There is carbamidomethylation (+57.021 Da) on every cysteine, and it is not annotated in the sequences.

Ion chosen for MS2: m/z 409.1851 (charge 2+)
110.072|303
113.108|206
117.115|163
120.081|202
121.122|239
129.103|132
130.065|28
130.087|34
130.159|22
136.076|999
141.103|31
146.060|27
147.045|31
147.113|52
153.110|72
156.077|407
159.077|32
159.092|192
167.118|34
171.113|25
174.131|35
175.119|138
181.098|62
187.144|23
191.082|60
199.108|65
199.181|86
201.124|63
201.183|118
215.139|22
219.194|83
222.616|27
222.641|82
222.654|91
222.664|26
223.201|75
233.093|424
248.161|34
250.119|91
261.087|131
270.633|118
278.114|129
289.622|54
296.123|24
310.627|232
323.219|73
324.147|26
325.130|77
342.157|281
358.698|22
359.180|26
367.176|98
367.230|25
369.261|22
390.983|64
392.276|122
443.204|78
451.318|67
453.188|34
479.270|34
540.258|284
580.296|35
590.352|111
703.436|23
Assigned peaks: 110.072 (imm(H)) | 136.076 (imm(Y)) | 156.077 (y1) | 159.092 (imm(W)) | 171.113 (int PT-CO) | 181.098 (int PT-H2O) | 199.108 (int PT) | 250.119 (a2) | 261.087 (b2-NH3) | 270.633 (y4(2+)) | 278.114 (b2) | 324.147 (y2-H2O) | 342.157 (y2) | 443.204 (y3) | 540.258 (y4)
Ranking: {"YNPTWH": "probable, 85%"}
Modified residues: none | Calculated monoisotopic mass: 816.3555 Da | Precursor neutral mass: 816.356 Da

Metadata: Derived from Homo sapiens. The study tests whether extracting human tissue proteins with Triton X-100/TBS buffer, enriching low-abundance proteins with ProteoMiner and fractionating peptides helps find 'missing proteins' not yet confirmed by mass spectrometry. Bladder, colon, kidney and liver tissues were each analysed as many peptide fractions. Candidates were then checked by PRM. Conditions of this sample: material: kidney tissue; method: LC-MS/MS, Q Exactive HF. Which fragmentation method? HCD.